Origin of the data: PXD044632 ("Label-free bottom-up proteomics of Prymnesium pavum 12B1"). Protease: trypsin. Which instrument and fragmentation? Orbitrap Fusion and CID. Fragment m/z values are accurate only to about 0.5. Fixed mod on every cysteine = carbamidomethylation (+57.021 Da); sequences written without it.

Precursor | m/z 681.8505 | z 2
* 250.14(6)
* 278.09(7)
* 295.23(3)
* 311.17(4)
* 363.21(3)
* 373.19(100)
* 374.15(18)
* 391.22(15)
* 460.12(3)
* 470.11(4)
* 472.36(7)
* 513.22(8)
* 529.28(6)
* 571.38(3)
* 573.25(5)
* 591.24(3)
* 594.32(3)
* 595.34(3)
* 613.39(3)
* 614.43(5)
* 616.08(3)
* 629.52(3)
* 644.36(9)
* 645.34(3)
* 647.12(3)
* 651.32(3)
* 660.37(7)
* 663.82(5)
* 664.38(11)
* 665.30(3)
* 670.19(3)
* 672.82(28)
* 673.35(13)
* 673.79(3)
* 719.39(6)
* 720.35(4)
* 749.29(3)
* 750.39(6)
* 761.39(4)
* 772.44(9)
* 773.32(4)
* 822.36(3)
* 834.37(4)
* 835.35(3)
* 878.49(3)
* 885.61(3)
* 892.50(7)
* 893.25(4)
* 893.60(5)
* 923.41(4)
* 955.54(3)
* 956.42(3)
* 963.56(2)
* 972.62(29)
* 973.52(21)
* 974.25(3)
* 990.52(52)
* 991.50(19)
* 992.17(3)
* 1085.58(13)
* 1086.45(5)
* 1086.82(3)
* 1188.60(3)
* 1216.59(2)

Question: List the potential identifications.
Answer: NYISLQDGVPTR
Match confidence: confident

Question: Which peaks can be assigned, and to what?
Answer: 250.14 a2+, 278.09 b2+, 363.21 a3+, 373.19 y3+, 391.22 b3+, 472.36 y4+, 529.28 y5+, 573.25 b5-H2O+, 591.24 b5+, 644.36 y6+, 645.34 y6+ M+1, 672.82 p-H2O++, 719.39 b6+, 720.35 b6+ M+1, 772.44 y7+, 773.32 y7+ M+1, 834.37 b7+, 885.61 y8+, 955.54 y9-NH3+, 972.62 y9+, 990.52 b9+, 991.50 b9+ M+1, 1085.58 y10+, 1086.45 y10+ M+1, 1188.60 b11+

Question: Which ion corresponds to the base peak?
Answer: Peak m/z 373.19 -> y3+: the last 3 residues (PTR), charge 1+.

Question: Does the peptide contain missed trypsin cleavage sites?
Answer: Zero missed sites.